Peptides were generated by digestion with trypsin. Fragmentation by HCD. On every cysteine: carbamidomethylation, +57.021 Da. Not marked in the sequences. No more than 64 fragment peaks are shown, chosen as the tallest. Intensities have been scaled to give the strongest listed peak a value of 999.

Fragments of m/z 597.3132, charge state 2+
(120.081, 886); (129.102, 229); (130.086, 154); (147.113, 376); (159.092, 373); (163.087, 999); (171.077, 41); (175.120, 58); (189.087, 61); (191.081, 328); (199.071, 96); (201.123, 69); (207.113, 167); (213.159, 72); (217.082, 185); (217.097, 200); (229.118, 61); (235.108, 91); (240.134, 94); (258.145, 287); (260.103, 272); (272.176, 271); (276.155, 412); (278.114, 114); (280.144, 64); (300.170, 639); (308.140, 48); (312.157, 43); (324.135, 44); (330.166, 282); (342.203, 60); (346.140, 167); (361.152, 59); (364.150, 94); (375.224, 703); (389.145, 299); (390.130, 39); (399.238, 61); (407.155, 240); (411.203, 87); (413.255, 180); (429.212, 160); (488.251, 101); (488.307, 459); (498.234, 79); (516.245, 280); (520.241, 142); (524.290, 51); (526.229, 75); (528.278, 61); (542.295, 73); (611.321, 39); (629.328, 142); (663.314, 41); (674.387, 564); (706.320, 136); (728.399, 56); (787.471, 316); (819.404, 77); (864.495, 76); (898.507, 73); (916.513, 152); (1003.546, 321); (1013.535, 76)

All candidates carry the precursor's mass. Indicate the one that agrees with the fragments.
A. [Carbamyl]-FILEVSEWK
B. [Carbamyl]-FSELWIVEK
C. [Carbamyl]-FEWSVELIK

B ([Carbamyl]-FSELWIVEK).

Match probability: 0.99
Annotation: F immonium (120.081); y1-H2O+ (129.102); y1-NH3+ (130.086); y1+ (147.113); W immonium (159.092); a1+ (163.087); internal SE-CO (189.087); b1+ (191.081); internal SE-H2O (199.071); internal VE-CO (201.123); internal IV (213.159); internal SE (217.082); internal VE (229.118); y2-H2O+ (258.145); b2-H2O+ (260.103); internal LW-CO (272.176); y2+ (276.155); b2+ (278.114); internal LW (300.170); internal SEL-H2O (312.157); internal SEL (330.166); internal IVE (342.203); y3+ (375.224); b3-H2O+ (389.145); internal WIV (399.238); b3+ (407.155); internal ELW-H2O (411.203); internal LWI (413.255); internal ELW (429.212); y4+ (488.307); internal SELW (516.245); b4+ (520.241); internal WIVE (528.278); internal ELWI (542.295); y5+ (674.387); b5+ (706.320); y6+ (787.471); b6+ (819.404); y7-H2O+ (898.507); y7+ (916.513); y8+ (1003.546)